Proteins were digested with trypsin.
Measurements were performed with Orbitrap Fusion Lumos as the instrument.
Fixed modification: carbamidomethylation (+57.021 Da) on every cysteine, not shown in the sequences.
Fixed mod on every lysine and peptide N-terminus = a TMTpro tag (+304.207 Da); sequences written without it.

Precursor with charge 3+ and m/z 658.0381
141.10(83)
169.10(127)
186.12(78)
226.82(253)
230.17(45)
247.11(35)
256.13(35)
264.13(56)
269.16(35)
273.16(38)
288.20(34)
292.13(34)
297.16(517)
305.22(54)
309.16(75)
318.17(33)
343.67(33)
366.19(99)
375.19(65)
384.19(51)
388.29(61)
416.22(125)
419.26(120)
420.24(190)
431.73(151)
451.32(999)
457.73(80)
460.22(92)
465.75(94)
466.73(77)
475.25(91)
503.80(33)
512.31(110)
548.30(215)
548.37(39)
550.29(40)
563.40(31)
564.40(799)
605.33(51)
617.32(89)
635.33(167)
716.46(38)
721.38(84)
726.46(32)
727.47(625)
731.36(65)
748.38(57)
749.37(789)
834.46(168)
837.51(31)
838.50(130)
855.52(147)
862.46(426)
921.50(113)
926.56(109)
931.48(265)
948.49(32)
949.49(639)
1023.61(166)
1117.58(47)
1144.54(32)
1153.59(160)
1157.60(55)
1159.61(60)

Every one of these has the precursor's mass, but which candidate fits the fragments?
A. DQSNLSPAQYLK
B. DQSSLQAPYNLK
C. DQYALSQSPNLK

A (DQSNLSPAQYLK). Compare the matched b and y ions: 14 for A, 5 for B and 4 for C.

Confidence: confident, 99%
Identified fragments: 141.10 -> internal PA-CO, 169.10 -> internal PA, 256.13 -> internal SPA, 264.13 -> internal QY-CO, 292.13 -> internal QY, 297.16 -> internal PAQ, 305.22 -> intact tag, 384.19 -> internal SPAQ, 420.24 -> b1, 451.32 -> y1, 460.22 -> internal PAQY, 503.80 -> y6-NH3++, 512.31 -> y6++, 548.30 -> b2, 564.40 -> y2, 617.32 -> b3-H2O, 635.33 -> b3, 721.38 -> a4, 727.47 -> y3, 731.36 -> b4-H2O, 749.37 -> b4, 834.46 -> a5, 837.51 -> y4-H2O, 838.50 -> y4-NH3, 855.52 -> y4, 862.46 -> b5, 921.50 -> a6, 926.56 -> y5, 931.48 -> b6-H2O, 949.49 -> b6, 1023.61 -> y6, 1117.58 -> b8